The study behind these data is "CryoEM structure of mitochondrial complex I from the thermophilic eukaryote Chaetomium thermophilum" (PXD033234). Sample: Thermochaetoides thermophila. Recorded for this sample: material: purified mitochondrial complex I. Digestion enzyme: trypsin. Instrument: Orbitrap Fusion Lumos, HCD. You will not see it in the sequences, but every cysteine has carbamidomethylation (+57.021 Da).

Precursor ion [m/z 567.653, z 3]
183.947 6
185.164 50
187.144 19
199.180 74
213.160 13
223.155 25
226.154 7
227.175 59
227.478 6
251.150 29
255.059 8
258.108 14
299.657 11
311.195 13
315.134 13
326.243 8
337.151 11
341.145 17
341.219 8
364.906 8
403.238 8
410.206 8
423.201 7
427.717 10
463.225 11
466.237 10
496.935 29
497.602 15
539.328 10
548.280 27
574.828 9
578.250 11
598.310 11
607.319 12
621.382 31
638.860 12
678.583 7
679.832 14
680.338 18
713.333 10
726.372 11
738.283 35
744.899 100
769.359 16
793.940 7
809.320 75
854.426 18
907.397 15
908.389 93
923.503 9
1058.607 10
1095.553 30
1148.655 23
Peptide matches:
  VIPDQPKNSTPVHLR [probable, 90%]
Elemental formula: C75H125N23O22; Monoisotopic mass: 1699.9370 Da; Backbone bonds with an ion: 4 of 14; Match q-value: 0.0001; Protein match: NADH-ubiquinone oxidoreductase (CTHT_0010950, G0S0R3); Neutral mass: 1699.937 Da; Residues the ladder does not order: V1-I2, P3-Q5, P6-K7, N8-T10, P11-R15
Annotation: 185.164 is a2, 213.160 is b2, 311.195 is y5^2+, 341.145 is internal PDQ, 496.935 is y13^3+, 574.828 is y10^2+, 621.382 is y5, 680.338 is internal PDQPKN, 744.899 is y13^2+, 923.503 is y8, 1148.655 is y10